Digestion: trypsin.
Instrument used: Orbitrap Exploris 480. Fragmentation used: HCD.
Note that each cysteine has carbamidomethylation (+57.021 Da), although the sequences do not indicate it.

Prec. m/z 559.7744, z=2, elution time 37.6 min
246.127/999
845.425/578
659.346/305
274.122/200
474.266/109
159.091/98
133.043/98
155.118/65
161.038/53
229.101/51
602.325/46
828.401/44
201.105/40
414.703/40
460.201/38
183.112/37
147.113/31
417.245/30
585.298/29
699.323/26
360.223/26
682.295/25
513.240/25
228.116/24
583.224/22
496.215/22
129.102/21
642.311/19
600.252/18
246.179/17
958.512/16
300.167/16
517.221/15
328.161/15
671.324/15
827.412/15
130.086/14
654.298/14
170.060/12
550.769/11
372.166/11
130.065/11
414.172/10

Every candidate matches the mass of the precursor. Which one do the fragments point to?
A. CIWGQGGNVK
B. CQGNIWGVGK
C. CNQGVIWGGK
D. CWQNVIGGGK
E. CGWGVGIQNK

Which one? A, CIWGQGGNVK. A count of matched b and y ions gives 12 for A, 3 for B, 2 for C, 2 for D and 2 for E.

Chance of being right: 0.99
Fragment ions: 246.13 (a2); 845.43 (y8); 659.35 (y7); 274.12 (b2); 474.27 (y5); 159.09 (imm. W); 133.04 (a1); 602.33 (y6); 828.40 (y8-NH3); 414.70 (y8-NH3^2); 460.20 (b3); 147.11 (y1); 417.25 (y4); 585.30 (y6-NH3); 360.22 (y3); 129.10 (y1-H2O); 246.18 (y2); 958.51 (y9); 517.22 (b4); 328.16 (int(GGNV)); 130.09 (y1-NH3); 550.77 (parent-H2O^2); 372.17 (int(WGQ))